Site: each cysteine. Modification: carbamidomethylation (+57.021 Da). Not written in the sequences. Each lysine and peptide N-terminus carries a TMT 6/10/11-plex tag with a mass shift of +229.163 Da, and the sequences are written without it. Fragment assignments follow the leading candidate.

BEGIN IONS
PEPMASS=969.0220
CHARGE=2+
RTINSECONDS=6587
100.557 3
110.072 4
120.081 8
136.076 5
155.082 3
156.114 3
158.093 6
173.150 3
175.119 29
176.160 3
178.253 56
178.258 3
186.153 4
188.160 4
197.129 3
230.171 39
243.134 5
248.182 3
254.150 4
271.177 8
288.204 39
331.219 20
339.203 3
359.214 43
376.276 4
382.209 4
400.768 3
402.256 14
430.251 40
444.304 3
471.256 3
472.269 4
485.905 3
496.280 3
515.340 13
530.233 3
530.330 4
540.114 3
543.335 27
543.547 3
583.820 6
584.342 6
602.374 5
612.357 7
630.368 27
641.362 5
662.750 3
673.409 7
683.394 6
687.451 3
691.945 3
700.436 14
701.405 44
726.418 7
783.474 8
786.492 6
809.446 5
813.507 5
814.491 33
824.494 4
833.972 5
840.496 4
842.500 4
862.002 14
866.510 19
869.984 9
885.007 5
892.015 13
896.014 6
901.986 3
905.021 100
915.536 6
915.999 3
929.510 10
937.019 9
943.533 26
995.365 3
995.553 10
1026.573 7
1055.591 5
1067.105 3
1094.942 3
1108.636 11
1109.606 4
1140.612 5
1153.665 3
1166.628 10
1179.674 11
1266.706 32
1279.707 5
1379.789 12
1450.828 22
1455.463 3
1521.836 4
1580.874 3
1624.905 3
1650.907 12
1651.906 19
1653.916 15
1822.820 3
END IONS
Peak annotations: 175.12: y1, 288.20: y2, 530.33: y4, 700.44: y6, 359.21: b1, 430.25: b2, 543.34: b3, 630.37: b4, 701.41: b5, 814.49: b6, 943.53: b7, 158.09: y1-NH3, 271.18: y2-NH3, 783.47: y7-CH4SO, 612.36: b4-H2O, 683.39: b5-H2O, 1026.57: b8-CH4SO, 331.22: a1, 402.26: a2, 515.34: a3, 602.37: a4, 673.41: a5, 786.49: a6, 915.54: a7, 937.02: p-CH4SO^2, 230.17: tag ion
Putative IDs: {"EALSALEM[+15.9949]M[+15.9949]GLLEIR": "near certain, 99%"}
Modified residues: oxidation on M8 and oxidation on M9
Formula: C80[13C]4H146N19[15N]O27S2
Calculated monoisotopic mass: 1936.0212 Da
Precursor error: +4.2 ppm
Matched intensity: 45%
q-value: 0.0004
Protein: GntR domain protein (Dhaf_3405, B8FPJ1)
Organism: Desulfitobacterium hafniense
Residues whose order the peaks leave open: G10-L11, L12-E13

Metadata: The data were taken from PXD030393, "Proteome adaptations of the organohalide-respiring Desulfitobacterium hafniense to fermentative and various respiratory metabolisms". Sample species: Desulfitobacterium hafniense DCB-2. Sample details: strain: DCB-2; material: cells; extract: OFF-Gel peptide fraction; fraction: 01. Digestion enzyme: trypsin. Spectra from Orbitrap Fusion Lumos, fragmentation method HCD.